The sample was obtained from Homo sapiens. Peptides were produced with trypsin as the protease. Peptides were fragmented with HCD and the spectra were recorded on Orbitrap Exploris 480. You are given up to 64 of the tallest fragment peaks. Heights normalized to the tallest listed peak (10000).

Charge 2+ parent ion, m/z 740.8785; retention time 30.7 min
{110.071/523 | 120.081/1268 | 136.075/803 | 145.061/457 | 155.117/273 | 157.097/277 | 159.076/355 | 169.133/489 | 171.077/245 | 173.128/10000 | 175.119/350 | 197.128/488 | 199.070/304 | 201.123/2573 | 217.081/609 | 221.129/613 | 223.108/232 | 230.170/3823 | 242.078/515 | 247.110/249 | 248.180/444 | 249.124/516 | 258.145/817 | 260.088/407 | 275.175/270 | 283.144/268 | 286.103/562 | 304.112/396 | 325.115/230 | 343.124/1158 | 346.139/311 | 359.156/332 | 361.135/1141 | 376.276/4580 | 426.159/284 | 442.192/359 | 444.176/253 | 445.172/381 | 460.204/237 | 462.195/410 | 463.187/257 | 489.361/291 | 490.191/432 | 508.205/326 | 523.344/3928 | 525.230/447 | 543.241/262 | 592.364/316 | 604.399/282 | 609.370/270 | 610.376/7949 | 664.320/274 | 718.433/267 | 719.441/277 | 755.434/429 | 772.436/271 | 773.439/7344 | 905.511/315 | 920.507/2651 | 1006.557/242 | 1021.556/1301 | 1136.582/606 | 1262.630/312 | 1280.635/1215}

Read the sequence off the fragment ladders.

At charge 2+, a precursor m/z of 740.8785 gives a neutral mass of 1479.742 Da.

y series from the C-terminal end, starting value H2O + H+ (19.018):
y1 376.276: +357.258 = K(+229.16)
y2 523.344: +147.068 = F
y3 610.376: +87.032 = S
y4 773.439: +163.063 = Y
y5 920.507: +147.068 = F
y6 1021.556: +101.049 = T
y7 1136.582: +115.026 = D
y9 1280.635: +144.053 = a gap, perhaps G + S
The whole peptide (MH+) lies 200.11 above the last y ion, matching a gap, perhaps L/I + S, or T + V

We read the b series from the N-terminus, starting from a proton (1.007):
b2 201.123: +200.116 = a gap, perhaps L/I + S, or T + V
b3 258.145: +57.022 = G
b5 460.204: +202.059 = a gap, perhaps A + M, or D + S

The complement of y 1136.582 lies 87.03 from b 258.145: S

That gives <200.116>GSDTFYSFK[+229.1629]; these steps do not settle the rest.

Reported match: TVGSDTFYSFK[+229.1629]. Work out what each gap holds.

200.116: TV, 200.116 by calculation
Its calculated mass is 1479.745 Da, and the precursor gives 1479.742.

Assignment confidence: 99%
Interpreted peaks:
173.128,a2
610.376,y3
773.439,y4
376.276,y1
523.344,y2
230.170,intact tag
920.507,y5
201.123,b2
1021.556,y6
120.081,immonium F
1280.635,y9
361.135,internal GSDT
258.145,b3
136.075,immonium Y
221.129,internal TF-CO
217.081,internal DT
1136.582,y7
286.103,internal SDT-H2O
249.124,internal TF
242.078,internal GSD-H2O
145.061,internal GS
755.434,y4-H2O
260.088,internal GSD
304.112,internal SDT
442.192,b5-H2O
359.156,internal VGSD
592.364,y3-H2O
1262.630,y9-H2O
199.070,internal DT-H2O
157.097,internal VG
543.241,b6-H2O
460.204,b5